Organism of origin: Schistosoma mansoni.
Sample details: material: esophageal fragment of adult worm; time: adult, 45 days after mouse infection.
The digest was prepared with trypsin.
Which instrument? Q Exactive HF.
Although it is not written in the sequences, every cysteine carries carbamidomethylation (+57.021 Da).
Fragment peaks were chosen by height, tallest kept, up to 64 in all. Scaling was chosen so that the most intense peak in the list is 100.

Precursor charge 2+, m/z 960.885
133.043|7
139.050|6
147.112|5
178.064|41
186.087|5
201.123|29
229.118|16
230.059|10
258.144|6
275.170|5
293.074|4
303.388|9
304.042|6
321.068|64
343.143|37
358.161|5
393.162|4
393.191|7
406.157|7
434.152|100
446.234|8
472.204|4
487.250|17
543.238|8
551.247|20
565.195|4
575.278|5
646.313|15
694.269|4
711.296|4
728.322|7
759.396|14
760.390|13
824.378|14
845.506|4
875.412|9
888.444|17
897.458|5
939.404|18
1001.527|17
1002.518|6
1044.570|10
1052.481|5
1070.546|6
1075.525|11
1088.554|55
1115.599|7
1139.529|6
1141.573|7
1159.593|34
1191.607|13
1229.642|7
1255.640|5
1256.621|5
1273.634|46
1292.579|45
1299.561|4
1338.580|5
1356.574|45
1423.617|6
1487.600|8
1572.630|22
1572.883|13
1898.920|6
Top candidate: CCLMGCSIDSSVM(+15.99)EQK
Match probability: 0.99
Mods: oxidation on M13 | Chemical formula: C73H125N21O29S5 | Calculated mass: 1919.7556 Da | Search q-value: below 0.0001 | Precursor neutral mass: 1919.755 Da | Residues whose order the peaks leave open: S10-V12, M13-E14
Peak annotations:
* 434.15 = b_3
* 321.07 = b_2
* 1292.58 = y_12-CH4SO
* 1356.57 = y_12
* 551.25 = y_4
* 939.40 = y_8
* 487.25 = y_4-CH4SO
* 824.38 = y_7
* 1075.53 = y_10-CH4SO
* 875.41 = y_8-CH4SO
* 1487.60 = y_13
* 133.04 = a_1
* 406.16 = a_3
* 1423.62 = y_13-CH4SO
* 1139.53 = y_10
* 258.14 = y_2-NH3
* 1052.48 = y_9
* 147.11 = y_1
* 275.17 = y_2
* 1299.56 = y_11
* 293.07 = a_2
* 565.20 = b_4